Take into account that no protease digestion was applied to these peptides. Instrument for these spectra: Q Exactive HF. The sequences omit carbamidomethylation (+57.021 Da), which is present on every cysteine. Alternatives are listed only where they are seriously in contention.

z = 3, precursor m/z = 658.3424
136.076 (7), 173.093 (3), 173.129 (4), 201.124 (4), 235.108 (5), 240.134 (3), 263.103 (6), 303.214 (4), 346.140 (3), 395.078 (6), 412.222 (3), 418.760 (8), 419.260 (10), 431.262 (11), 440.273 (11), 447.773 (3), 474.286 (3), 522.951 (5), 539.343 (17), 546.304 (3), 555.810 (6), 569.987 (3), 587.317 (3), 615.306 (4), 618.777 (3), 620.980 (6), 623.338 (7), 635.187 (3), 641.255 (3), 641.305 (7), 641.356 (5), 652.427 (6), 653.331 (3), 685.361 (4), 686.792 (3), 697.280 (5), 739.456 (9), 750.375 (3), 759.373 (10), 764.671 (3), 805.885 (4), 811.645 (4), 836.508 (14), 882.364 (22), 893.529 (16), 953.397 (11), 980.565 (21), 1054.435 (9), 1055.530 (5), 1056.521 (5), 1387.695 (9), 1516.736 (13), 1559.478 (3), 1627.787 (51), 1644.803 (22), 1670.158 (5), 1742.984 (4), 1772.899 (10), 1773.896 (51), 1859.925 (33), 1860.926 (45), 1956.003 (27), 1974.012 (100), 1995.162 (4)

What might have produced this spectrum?
ISKQEYDESGPSIVHRK
Estimated confidence: 0.99

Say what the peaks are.
* 303.214 = y2 +RK
* 440.273 = y3 +H
* 539.343 = y4 +V
* 652.427 = y5 +I
* 739.456 = y6 +S
* 836.508 = y7 +P
* 418.760 = y7 2+
* 893.529 = y8 +G
* 980.565 = y9 +S
* 1387.695 = y12 +YDE
* 1516.736 = y13 +E
* 1644.803 = y14 +Q
* 1772.899 = y15 +K
* 1859.925 = y16 +S
* 201.124 = b2 +IS
* 546.304 = y10-H2O 2+
* 1627.787 = y14-NH3
* 173.129 = a2
* 136.076 = Y immonium
* 1860.926 = y16 M+1

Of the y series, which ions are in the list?
y2, y3, y4, y5, y6, y7, y8, y9, y12, y13, y14, y15 and y16.

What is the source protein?
Actin, cytoplasmic 2 (ACTG1, P63261), residues 357 to 373; it is shared, with other genes numbering 6.